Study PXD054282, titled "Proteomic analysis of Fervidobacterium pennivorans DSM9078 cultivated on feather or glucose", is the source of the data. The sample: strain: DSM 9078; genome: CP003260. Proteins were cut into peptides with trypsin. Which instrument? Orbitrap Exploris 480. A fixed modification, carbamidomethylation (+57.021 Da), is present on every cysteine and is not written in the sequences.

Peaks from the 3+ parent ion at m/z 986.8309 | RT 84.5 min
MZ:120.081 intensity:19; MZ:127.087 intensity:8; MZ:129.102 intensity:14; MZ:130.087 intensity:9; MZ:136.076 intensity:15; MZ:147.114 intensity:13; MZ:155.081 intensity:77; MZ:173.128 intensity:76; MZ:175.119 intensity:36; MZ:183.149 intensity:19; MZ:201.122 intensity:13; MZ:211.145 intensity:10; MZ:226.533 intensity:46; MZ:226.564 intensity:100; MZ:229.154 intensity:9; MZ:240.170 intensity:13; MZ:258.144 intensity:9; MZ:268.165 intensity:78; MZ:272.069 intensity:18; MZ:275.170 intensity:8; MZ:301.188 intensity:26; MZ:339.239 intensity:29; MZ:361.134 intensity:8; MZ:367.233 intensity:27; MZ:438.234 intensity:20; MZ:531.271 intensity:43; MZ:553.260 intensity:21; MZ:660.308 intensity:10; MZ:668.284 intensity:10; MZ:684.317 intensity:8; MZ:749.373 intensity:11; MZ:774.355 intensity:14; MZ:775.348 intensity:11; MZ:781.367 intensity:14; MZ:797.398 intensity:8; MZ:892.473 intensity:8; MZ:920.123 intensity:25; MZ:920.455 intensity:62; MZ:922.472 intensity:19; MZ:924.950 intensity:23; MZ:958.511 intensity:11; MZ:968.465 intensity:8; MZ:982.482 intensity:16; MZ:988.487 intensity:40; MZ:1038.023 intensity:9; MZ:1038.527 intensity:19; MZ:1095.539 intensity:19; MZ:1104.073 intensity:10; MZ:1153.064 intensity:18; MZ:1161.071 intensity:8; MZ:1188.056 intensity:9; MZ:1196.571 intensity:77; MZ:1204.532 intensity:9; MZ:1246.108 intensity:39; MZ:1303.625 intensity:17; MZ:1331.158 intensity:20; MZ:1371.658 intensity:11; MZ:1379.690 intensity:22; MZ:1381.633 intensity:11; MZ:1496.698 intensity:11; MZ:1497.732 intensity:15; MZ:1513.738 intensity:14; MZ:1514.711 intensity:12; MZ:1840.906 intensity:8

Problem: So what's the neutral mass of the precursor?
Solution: It is 2957.471 Da, since (m/z − 1.00728) × 3 gives that value.

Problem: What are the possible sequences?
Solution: SIPGLVSDDLINQELRNQGQLDDYQK
How sure: firm

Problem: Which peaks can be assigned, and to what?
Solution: internal-IPG 268.165 | y20++ 1196.571 | a2+ 173.128 | y24+++ M+1 920.455 | y21++ 1246.108 | internal-PGLV 367.233 | y24+++ 920.123 | y15++ 924.950 | y24++ 1379.690 | y4+ 553.260 | y3+ 438.234 | y23++ 1331.158 | y18++ 1095.539 | y17++ M+1 1038.527 | y19++ 1153.064 | Imm-Y 136.076 | y6+ 781.367 | y1-H2O+ 129.102 | b2+ 201.122 | y1+ 147.114 | y5+ 668.284 | y20-NH3++ 1188.056 | y2-NH3+ 258.144 | y17++ 1038.023 | y1-NH3+ 130.087 | y2+ 275.170